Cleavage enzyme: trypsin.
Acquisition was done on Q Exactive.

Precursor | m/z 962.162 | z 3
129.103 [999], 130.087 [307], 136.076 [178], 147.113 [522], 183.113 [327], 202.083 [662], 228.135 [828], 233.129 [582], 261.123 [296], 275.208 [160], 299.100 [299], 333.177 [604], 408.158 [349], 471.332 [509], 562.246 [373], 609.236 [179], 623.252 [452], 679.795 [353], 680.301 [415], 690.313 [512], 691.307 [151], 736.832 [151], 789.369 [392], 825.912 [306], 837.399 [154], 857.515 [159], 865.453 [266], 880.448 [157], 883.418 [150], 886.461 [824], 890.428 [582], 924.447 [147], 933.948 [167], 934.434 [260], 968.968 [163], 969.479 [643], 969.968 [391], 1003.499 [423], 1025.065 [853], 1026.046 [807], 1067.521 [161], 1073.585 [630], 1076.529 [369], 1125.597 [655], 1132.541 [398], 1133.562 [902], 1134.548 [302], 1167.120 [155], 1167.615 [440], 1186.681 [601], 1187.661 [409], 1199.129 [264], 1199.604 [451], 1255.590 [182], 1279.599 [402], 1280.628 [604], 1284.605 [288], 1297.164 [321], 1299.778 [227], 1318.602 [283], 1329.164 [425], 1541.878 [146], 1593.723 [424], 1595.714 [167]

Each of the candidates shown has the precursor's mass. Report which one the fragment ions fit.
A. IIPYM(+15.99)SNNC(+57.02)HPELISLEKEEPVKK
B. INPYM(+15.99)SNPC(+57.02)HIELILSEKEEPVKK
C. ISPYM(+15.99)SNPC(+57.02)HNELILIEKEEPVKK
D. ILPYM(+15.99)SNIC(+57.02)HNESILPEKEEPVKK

B, i.e. INPYM(+15.99)SNPC(+57.02)HIELILSEKEEPVKK.

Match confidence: 99%
Peaks accounted for: 129.103: y1-H2O, 130.087: y1-NH3, 136.076: imm(Y), 147.113: y1, 228.135: b2, 275.208: y2, 408.158: PYM(+15.99) internal, 471.332: y4, 609.236: PYM(+15.99)SN internal, 736.832: b12(2+), 857.515: y7, 1025.065: y17(2+), 1073.585: y9, 1125.597: y19(2+), 1134.548: b19-NH3(2+), 1167.120: y20-CH4SO(2+), 1186.681: y10, 1199.129: y20(2+), 1279.599: b11-CH4SO, 1280.628: y21(2+), 1329.164: y22(2+), 1541.878: y13